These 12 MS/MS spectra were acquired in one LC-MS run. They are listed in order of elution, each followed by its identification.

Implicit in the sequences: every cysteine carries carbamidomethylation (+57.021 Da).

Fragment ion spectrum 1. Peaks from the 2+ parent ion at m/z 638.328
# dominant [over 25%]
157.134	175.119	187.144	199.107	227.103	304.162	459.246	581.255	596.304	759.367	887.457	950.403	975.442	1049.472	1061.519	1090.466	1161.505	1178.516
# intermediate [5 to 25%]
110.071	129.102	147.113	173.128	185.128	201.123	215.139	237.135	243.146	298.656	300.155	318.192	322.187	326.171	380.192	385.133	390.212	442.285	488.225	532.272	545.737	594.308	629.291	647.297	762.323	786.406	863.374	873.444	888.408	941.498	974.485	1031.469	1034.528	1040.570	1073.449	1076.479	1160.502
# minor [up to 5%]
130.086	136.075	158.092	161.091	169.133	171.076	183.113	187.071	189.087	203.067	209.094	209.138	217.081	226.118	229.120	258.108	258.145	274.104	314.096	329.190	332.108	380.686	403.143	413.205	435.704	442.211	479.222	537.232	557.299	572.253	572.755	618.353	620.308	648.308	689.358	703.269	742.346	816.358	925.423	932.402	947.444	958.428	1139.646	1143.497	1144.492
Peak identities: y1 = 175.119; y3 = 329.190; y5 = 557.299; y7 = 786.406; y8 = 873.444; y9 = 974.485; y10 = 1061.519; b2 = 215.139; y1-NH3 = 158.092; b8-H2O = 816.358; a2 = 187.144
Best hit: TLSTSTQDLGPR (confidence 90%)
Monoisotopic mass: 1274.6466 Da
Explained intensity: 11%
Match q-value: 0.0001
From protein: Kinesin light chain 3 (KLC3, Q2TBQ9)
Observed mass: 1274.641 Da

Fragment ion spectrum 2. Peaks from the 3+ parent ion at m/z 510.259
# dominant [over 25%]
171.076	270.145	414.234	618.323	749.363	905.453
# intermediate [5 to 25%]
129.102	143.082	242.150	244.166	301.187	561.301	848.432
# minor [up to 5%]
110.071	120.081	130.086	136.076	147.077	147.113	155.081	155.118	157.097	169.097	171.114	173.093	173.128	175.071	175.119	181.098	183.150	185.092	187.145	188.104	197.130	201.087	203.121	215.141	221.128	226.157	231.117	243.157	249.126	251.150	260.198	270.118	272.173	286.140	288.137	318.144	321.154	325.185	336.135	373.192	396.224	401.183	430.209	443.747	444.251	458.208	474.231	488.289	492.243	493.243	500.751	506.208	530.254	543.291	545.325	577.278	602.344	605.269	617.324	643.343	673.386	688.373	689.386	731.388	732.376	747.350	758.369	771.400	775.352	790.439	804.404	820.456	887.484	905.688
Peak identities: y1 = 175.119; y5 = 617.324; y6++ = 373.192; b2 = 143.082; b9++ = 492.243; immonium H = 110.071; immonium Y = 136.076
Best hit: AAQHYGRQAEELR (confidence 90%)
Monoisotopic mass: 1527.7542 Da
Explained intensity: 6%
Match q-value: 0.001
From protein: Centrosomal protein 131 (CEP131, A0A3Q1M407)
Observed mass: 1527.755 Da

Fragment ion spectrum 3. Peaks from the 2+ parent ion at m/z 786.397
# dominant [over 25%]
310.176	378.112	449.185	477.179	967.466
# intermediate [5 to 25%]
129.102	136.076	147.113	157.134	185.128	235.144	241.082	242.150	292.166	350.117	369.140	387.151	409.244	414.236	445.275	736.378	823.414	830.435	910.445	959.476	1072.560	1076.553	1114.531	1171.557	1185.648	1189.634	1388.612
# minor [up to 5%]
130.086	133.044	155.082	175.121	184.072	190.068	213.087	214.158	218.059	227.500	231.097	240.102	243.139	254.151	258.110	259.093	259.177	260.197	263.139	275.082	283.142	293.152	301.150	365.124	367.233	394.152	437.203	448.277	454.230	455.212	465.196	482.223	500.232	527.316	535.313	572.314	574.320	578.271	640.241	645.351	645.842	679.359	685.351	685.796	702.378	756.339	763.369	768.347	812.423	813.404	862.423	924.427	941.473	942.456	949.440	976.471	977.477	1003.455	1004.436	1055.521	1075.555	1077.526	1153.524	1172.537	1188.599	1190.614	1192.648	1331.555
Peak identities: y1 = 147.113; y2 = 260.197; y4 = 445.275; y5 = 574.320; y6 = 702.378; y7 = 830.435; y8 = 959.476; y9 = 1072.560; y10 = 1185.648; b2 = 259.093; b3 = 387.151; b4 = 500.232; y1-H2O = 129.102; y1-NH3 = 130.086; y6-NH3 = 685.351; y7-H2O = 812.423; y7-NH3 = 813.404; y8-H2O = 941.473; y8-NH3 = 942.456; b2-H2O = 241.082; b3-H2O = 369.140; b4-H2O = 482.223; a2 = 231.097
Best hit: EEQLLEQQEGQLK (confidence 99%)
Monoisotopic mass: 1570.7839 Da
Explained intensity: 22%
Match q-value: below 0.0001
From protein: Involucrin (IVL, A0ABI0P6Q9)
Observed mass: 1570.779 Da
Further peaks fit a co-eluting peptide: AIGCGFGSSGGSSSTIK (2+, m/z 786.87): b2 = 185.128; b3 = 242.150; y4 = 448.277; y5 = 535.313; y7 = 679.359; y8 = 736.378; y9 = 823.414; y10 = 910.445; y11 = 967.466; y12 = 1114.531; y13 = 1171.557; y15 = 1388.612

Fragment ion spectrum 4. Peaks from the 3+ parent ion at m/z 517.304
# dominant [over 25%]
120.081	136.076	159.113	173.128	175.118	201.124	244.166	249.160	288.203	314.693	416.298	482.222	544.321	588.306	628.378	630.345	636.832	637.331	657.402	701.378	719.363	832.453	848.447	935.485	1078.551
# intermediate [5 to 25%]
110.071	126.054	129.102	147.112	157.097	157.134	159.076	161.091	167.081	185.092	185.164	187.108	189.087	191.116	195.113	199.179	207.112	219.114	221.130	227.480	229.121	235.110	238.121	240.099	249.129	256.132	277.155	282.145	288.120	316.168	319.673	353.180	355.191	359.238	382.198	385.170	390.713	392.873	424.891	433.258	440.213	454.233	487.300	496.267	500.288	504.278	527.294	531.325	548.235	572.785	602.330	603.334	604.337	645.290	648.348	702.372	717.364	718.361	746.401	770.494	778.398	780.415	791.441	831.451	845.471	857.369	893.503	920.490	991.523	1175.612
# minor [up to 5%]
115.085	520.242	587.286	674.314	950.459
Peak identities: y1 = 175.118; y2 = 288.203; y3 = 359.238; y4 = 487.300; y5 = 544.321; y6 = 657.402; y7 = 770.494; b5++ = 319.673; b6++ = 355.191; b7 = 780.415; b7++ = 390.713; b8 = 893.503; y5-NH3 = 527.294; b7-NH3++ = 382.198; immonium H = 110.071
Best hit: KLMHQAALLGQALR (confidence 90%)
Monoisotopic mass: 1548.8923 Da
Explained intensity: 13%
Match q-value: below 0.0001
From protein: Thioredoxin reductase 1, cytoplasmic (TXNRD1, O62768)
Observed mass: 1548.890 Da

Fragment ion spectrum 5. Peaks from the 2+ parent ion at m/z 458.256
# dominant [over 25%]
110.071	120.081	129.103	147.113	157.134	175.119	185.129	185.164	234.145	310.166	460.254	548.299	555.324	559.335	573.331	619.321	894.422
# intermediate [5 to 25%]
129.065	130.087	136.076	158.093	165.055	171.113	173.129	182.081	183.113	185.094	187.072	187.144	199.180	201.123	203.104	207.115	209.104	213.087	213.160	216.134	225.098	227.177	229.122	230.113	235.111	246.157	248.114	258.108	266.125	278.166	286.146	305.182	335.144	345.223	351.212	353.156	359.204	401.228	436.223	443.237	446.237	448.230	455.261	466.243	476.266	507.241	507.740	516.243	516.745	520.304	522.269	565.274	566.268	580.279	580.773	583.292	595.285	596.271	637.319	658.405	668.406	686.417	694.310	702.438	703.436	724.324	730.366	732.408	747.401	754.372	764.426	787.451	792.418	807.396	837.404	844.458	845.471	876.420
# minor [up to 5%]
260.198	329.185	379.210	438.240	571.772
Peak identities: y1 = 175.119; y4 = 559.335; y5 = 658.405; y6 = 787.451; y7 = 844.458; b2 = 129.065; b3 = 258.108; y1-NH3 = 158.093; y3-NH3 = 443.237; b5-H2O = 438.240; a3 = 230.113
Best hit: AGEVVWVR (confidence 90%)
Monoisotopic mass: 914.4974 Da
Explained intensity: 10%
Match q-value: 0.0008
From protein: Aspartate--tRNA ligase, cytoplasmic (DARS1, Q3SYZ4)
Observed mass: 914.497 Da
Further peaks fit a co-eluting peptide: RPFFPFHSPSR (3+, m/z 458.91): y3 = 359.204; b3 = 401.228; y4 = 446.237; b4 = 548.299; y5 = 583.292; y6 = 730.366; b6 = 792.418

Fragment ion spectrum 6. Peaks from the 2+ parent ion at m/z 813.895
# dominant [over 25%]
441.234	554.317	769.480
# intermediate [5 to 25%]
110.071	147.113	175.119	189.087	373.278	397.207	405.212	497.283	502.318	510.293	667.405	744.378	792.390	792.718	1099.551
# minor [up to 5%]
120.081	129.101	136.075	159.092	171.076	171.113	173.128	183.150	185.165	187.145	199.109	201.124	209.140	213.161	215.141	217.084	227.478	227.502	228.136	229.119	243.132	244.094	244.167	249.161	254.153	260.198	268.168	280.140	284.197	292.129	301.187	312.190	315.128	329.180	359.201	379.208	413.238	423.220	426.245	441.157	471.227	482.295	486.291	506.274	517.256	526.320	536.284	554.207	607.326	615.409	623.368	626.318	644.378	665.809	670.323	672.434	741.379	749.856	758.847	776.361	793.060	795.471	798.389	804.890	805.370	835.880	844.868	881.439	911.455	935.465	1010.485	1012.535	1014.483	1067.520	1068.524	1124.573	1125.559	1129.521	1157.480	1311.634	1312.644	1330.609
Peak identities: y1 = 175.119; y4 = 426.245; y5 = 497.283; y6 = 626.318; y9 = 1012.535; y10 = 1099.551; y13 = 1312.644; y15++ = 749.856; b4 = 315.128; prec-H2O++ = 804.890; prec-NH3++ = 805.370; immonium W = 159.092
Best hit: GAADGGVSTVWEAPPGR (confidence 90%)
Monoisotopic mass: 1625.7798 Da
Explained intensity: 9%
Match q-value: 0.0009
From protein: La ribonucleoprotein 4B (LARP4B, A0A3Q1LR80)
Observed mass: 1625.775 Da
Further peaks fit a co-eluting peptide: SEDGSDCGDADFDWHHTFPSR (3+, m/z 813.32): y3 = 359.201; y4 = 506.274; y6 = 744.378; y7 = 881.439; y8 = 1067.520

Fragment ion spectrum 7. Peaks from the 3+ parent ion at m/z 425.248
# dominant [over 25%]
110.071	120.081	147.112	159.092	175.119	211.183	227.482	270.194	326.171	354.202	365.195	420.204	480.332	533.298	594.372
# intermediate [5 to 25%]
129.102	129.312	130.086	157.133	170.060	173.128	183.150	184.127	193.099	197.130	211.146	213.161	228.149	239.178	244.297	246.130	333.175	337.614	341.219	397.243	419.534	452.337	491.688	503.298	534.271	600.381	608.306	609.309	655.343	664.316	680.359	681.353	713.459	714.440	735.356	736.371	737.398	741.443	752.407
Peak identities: y1 = 147.112; y3 = 333.175; y4 = 420.204; y5 = 533.298; y6 = 680.359; b2 = 270.194; b3++ = 184.127; b4 = 480.332; b5 = 594.372; b6 = 741.443; y1-H2O = 129.102; y1-NH3 = 130.086; b3-H2O++ = 175.119; a4 = 452.337; immonium F = 120.081
Best hit: RLPLNFLSGEK (confidence 99%)
Monoisotopic mass: 1272.7190 Da
Explained intensity: 39%
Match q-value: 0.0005
From protein: N-alpha-acetyltransferase 15, NatA auxiliary subunit (NAA15, A0AAA9RY84)
Observed mass: 1272.722 Da

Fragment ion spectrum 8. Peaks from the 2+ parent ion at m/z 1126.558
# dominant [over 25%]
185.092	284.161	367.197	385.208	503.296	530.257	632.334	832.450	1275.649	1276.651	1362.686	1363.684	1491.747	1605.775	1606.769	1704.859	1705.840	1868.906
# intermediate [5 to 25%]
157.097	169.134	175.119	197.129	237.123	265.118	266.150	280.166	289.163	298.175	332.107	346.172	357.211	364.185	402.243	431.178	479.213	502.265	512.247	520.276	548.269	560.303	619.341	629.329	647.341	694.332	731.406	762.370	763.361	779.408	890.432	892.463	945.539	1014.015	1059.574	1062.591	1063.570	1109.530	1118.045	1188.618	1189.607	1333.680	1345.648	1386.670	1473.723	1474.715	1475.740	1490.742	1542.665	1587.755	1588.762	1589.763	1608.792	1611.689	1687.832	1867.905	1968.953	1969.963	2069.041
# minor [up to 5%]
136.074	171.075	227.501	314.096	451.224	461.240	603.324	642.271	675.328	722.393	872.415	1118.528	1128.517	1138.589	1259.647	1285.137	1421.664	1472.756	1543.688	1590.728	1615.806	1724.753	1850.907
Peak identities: y1 = 175.119; y2 = 289.163; y3 = 402.243; y4 = 503.296; y5 = 632.334; y6 = 731.406; y7 = 832.450; y8 = 945.539; y9 = 1059.574; y10 = 1188.618; y11 = 1275.649; y12 = 1362.686; y13 = 1490.742; y14 = 1605.775; y15 = 1704.859; y16 = 1867.905; y17 = 1968.953; b2 = 185.092; b3 = 284.161; b4 = 385.208; b5 = 548.269; b6 = 647.341; b7 = 762.370; b8 = 890.432; y12-NH3 = 1345.648; y13-H2O = 1472.756; y13-NH3 = 1473.723; y14-H2O = 1587.755; y14-NH3 = 1588.762; y15-NH3 = 1687.832; b3-H2O = 266.150; b4-H2O = 367.197; b5-H2O = 530.257; b6-H2O = 629.329; b8-H2O = 872.415; a2 = 157.097; a4 = 357.211; a5 = 520.276; a6 = 619.341; prec-NH3++ = 1118.045; internal PV-CO = 169.134; internal PV = 197.129; internal TY-CO = 237.123; internal TY = 265.118; internal PVT-H2O = 280.166; internal PVT = 298.175; internal VTY = 364.185; internal PVTY = 461.240; internal TYVD = 479.213; immonium Y = 136.074; y11 M+1 = 1276.651; y12 M+1 = 1363.684; y13-NH3 M+1 = 1474.715; y13 M+1 = 1491.747; y14-NH3 M+1 = 1589.763; y14 M+1 = 1606.769
Best hit: SPVTYVDQSSENITVETLNR (confidence 99%)
Monoisotopic mass: 2251.0968 Da
Explained intensity: 74%
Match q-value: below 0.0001
From protein: Amine oxidase [flavin-containing] A (MAOA, P21398)
Observed mass: 2251.101 Da

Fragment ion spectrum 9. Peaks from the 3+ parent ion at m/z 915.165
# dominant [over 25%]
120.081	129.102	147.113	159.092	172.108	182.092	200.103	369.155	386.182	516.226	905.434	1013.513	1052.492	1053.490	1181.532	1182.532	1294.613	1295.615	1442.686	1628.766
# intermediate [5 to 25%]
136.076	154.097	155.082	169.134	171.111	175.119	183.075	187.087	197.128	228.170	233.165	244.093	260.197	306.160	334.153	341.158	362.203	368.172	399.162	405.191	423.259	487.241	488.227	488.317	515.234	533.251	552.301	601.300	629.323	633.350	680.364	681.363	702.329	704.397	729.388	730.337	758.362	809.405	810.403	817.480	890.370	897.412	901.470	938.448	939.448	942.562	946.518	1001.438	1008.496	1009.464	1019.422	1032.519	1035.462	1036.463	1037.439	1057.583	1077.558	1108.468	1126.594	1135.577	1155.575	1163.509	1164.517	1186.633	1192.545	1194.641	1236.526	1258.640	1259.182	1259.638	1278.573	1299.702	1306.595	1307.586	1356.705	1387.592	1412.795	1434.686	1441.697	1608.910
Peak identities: y1 = 147.113; y3 = 362.203; y6 = 633.350; y8++ = 423.259; y9 = 942.562; y10 = 1057.583; y11 = 1186.633; y12 = 1299.702; y13 = 1412.795; y15 = 1608.910; y22++ = 1258.640; b2 = 228.170; b9 = 1135.577; b15++ = 901.470; y1-H2O = 129.102; b20-NH3++ = 1126.594; immonium W = 159.092
Best hit: VKEWVNQNHPVLLEDPVLSAISQK (confidence 90%)
Monoisotopic mass: 2742.4705 Da
Explained intensity: 16%
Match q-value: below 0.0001
From protein: Prostaglandin F synthase-like1 protein (PGFSL1, Q8HZ63)
Observed mass: 2742.473 Da

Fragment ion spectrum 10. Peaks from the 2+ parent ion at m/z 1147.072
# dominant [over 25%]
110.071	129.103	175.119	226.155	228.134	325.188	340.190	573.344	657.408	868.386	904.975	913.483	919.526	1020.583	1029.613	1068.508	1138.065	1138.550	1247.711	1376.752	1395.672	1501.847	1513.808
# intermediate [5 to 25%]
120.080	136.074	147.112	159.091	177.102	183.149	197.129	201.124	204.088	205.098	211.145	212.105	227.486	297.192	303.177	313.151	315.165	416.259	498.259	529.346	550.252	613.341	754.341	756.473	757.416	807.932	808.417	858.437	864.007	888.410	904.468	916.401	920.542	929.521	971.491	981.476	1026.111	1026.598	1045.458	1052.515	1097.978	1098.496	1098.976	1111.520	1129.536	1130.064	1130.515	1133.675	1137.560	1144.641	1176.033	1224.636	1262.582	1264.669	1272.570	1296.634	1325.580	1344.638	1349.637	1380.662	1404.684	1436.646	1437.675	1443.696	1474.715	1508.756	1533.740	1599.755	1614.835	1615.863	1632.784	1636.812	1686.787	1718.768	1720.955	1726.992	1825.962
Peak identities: y1 = 175.119; y2 = 303.177; y3 = 416.259; y4 = 529.346; y5 = 657.408; y6 = 756.473; y7 = 919.526; y8 = 1020.583; y9 = 1133.675; y10 = 1247.711; y11 = 1376.752; y12 = 1513.808; y12++ = 757.416; y13 = 1614.835; y13++ = 807.932; y15 = 1825.962; y15++ = 913.483; b2 = 205.098; b8 = 916.401; b9 = 1045.458; b11 = 1272.570; y15-H2O++ = 904.468; y15-NH3++ = 904.975; a2 = 177.102; prec-H2O++ = 1137.560; prec-NH3++ = 1138.065; internal PNT = 313.151; immonium H = 110.071; immonium F = 120.080; immonium Y = 136.074
Best hit: GFFDPNTHENLTYVQLLQR with an M+1 precursor (confidence 90%)
Monoisotopic mass: 2291.1335 Da
Explained intensity: 38%
Observed mass: 2292.129 Da (M+1 peak)

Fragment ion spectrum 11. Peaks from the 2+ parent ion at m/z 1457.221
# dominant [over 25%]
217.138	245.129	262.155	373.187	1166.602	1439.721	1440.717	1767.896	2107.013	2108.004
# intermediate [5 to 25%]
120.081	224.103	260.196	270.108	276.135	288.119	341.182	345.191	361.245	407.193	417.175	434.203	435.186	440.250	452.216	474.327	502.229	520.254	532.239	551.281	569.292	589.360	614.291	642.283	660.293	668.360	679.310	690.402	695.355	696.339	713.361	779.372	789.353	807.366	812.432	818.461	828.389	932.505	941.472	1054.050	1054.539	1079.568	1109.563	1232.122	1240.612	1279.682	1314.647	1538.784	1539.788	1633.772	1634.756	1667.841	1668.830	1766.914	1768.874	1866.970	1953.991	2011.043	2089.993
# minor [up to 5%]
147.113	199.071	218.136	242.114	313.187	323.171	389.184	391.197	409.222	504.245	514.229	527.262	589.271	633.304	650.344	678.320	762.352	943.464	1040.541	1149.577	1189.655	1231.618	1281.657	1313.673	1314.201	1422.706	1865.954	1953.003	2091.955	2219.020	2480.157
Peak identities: y1 = 147.113; y2 = 260.196; y3 = 361.245; y4 = 474.327; y5 = 589.360; y6 = 690.402; y7 = 818.461; y8 = 932.505; y9 = 1079.568; y10 = 1166.602; y11 = 1279.682; y12 = 1439.721; y13 = 1538.784; y14 = 1667.841; y15 = 1766.914; y16 = 1865.954; y17 = 1953.003; y19++ = 1054.050; y23++ = 1313.673; b3 = 288.119; b4 = 435.186; b5 = 532.239; b6 = 679.310; b7 = 807.366; b15 = 1634.756; y10-NH3 = 1149.577; y12-NH3 = 1422.706; y20-NH3++ = 1109.563; y22-NH3++ = 1231.618; b2-H2O = 199.071; b3-H2O = 270.108; b4-H2O = 417.175; b5-H2O = 514.229; b7-H2O = 789.353; a4 = 407.193; a5 = 504.245; a7 = 779.372; internal PGS-H2O = 224.103; internal PGS = 242.114; internal PGSV = 341.182; internal PFQ = 373.187; internal PGSVV = 440.250; internal EVCI = 502.229; internal FPFQ = 520.254; internal PFQPG = 527.262; internal PGSVVE = 569.292; internal PFQPGS = 614.291; immonium F = 120.081; y22-NH3++ M+1 = 1232.122; y12 M+1 = 1440.717; y13 M+1 = 1539.788; y14 M+1 = 1668.830; y16 M+1 = 1866.970; y17 M+1 = 1953.991
Best hit: ESAFPFQPGSVVEVCISFNQTDLTIK (confidence 99%)
Monoisotopic mass: 2912.4266 Da
Explained intensity: 58%
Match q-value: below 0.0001
Observed mass: 2912.427 Da

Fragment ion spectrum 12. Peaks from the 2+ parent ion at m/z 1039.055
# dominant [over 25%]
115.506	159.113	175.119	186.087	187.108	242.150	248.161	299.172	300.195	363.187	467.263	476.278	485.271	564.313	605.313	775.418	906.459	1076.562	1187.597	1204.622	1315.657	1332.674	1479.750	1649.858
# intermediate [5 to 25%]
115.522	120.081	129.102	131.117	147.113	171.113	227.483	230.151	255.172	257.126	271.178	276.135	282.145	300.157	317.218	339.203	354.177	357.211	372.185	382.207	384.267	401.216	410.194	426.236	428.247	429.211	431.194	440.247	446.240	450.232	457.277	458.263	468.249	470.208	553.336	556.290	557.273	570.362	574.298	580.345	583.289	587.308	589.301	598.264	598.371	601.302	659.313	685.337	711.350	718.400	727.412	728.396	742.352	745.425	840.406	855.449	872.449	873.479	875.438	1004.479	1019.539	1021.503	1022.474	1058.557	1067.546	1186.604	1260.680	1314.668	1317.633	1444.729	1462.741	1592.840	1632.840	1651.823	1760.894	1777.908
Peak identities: y1 = 147.113; y2 = 248.161; y3 = 363.187; y4 = 476.278; y5 = 605.313; y6 = 718.400; y7 = 775.418; y8 = 906.459; y9 = 1019.539; y10 = 1076.562; y11 = 1204.622; y12 = 1332.674; y13 = 1479.750; y14 = 1592.840; y15 = 1649.858; y16 = 1777.908; b2 = 187.108; b3 = 300.195; b4 = 428.247; b5 = 485.271; b7 = 745.425; b8 = 873.479; b10 = 1058.557; y1-H2O = 129.102; y2-H2O = 230.151; y4-H2O = 458.263; y5-H2O = 587.308; y11-H2O = 1186.604; y11-NH3 = 1187.597; y12-H2O = 1314.668; y12-NH3 = 1315.657; y13-NH3 = 1462.741; y15-NH3 = 1632.840; y16-NH3 = 1760.894; b5-H2O = 467.263; b5-NH3 = 468.249; b6-H2O = 580.345; b7-H2O = 727.412; b7-NH3 = 728.396; a2 = 159.113; a5 = 457.277; internal GL = 171.113; internal QG = 186.087; internal IQ = 242.150; internal QQ = 257.126; internal FQ = 276.135; internal GIE-H2O = 282.145; internal IQG = 299.172; internal GIE = 300.157; internal MGIE = 431.194; internal QGLF = 446.240; immonium F = 120.081
Best hit: SVIQGLFQQGLMGIEIDTK (confidence 99%)
Monoisotopic mass: 2076.0925 Da
Explained intensity: 74%
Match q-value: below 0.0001
From protein: Short/branched chain specific acyl-CoA dehydrogenase, mitochondrial (ACADSB, Q5EAD4)
Observed mass: 2076.095 Da

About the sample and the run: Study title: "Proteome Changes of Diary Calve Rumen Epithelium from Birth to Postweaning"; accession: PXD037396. Species of origin: Bos taurus. The sample: strain: Holstein; material: rumen epithelium. enzyme=trypsin. Data were collected with HCD fragmentation on Q Exactive HF.